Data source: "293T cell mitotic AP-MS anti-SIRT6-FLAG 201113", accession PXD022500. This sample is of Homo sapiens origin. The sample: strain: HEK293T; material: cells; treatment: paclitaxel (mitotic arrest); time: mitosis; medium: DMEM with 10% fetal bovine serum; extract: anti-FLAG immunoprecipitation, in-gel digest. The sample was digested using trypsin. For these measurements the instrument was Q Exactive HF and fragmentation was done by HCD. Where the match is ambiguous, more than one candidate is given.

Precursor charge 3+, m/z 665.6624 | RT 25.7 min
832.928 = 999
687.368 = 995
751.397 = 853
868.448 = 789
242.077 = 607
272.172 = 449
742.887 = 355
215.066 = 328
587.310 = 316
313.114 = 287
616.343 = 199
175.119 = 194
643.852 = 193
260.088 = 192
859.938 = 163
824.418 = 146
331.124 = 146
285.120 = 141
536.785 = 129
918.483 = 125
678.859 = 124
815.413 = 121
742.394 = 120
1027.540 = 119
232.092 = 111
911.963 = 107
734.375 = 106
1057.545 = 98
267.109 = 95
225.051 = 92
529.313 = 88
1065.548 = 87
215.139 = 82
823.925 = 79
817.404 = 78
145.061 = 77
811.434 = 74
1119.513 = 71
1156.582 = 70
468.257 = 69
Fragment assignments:
145.061	a1
175.119	y1
215.139	internal IT
232.092	a2
242.077	b2-H2O
260.088	b2
313.114	b3-H2O
331.124	b3
468.257	y8(2+)
536.785	y9(2+)
587.310	y10(2+)
616.343	y6
643.852	y11(2+)
678.859	y12-NH3(2+)
687.368	y12(2+)
742.394	y13-H2O(2+)
742.887	y13-NH3(2+)
751.397	y13(2+)
823.925	y14-H2O(2+)
824.418	y14-NH3(2+)
832.928	y14(2+)
859.938	y15-NH3(2+)
868.448	y15(2+)
911.963	y16(2+)
918.483	y8-NH3
1156.582	y10-NH3
Suggested sequence: [Carbamidomethyl]-DSAYQSITHYRPVSASR
Estimated probability: 0.80
Other contenders: D[Carbamidomethyl]SAYQSITHYRPVSASR, 0.05
From protein: Emerin (EMD, P50402); Taxon: Homo sapiens; Precursor neutral mass: 1993.965 Da